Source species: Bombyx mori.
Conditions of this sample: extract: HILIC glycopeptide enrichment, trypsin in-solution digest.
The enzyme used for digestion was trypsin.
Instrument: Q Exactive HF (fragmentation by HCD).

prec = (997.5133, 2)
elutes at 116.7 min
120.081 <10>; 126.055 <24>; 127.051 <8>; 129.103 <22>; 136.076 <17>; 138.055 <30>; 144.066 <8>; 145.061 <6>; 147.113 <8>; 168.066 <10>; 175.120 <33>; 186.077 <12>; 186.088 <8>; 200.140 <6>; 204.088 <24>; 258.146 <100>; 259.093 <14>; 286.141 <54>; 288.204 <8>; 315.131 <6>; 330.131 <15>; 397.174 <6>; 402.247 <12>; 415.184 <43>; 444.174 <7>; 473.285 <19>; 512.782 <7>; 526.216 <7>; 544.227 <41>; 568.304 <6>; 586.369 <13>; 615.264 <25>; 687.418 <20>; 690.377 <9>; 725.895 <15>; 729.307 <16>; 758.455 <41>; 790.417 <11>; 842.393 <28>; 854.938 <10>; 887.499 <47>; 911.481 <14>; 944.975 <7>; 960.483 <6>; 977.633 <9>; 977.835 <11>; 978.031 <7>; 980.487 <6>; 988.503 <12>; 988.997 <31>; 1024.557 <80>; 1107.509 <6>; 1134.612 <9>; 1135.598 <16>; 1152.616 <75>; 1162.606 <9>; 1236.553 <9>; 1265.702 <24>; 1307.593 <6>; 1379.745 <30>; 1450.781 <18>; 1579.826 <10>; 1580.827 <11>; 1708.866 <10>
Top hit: (+57.02)-DLEEANIQHEATLANLR (0.85)
Share of listed intensity explained: 81% | Cleavages seen: 16 of 16 | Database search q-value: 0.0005
Assignments:
mz,ion
145.061,a1
175.120,y1
186.088,int AN
258.146,a2
259.093,int EE
286.141,b2
288.204,y2
315.131,int EAN
330.131,int EEA
397.174,b3-H2O
402.247,y3
415.184,b3
444.174,int EEAN
473.285,y4
512.782,y9^2
526.216,b4-H2O
544.227,b4
568.304,y10-NH3^2
586.369,y5
615.264,b5
687.418,y6
690.377,y12^2
725.895,y13^2
729.307,b6
758.455,y7
790.417,y14^2
842.393,b7
854.938,y15^2
887.499,y8
911.481,y16^2
988.503,parent-H2O^2
988.997,parent-NH3^2
1024.557,y9
1107.509,b9
1134.612,y10-H2O
1135.598,y10-NH3
1152.616,y10
1236.553,b10
1265.702,y11
1307.593,b11
1379.745,y12
1450.781,y13
1579.826,y14
1580.827,y14 isotope
1708.866,y15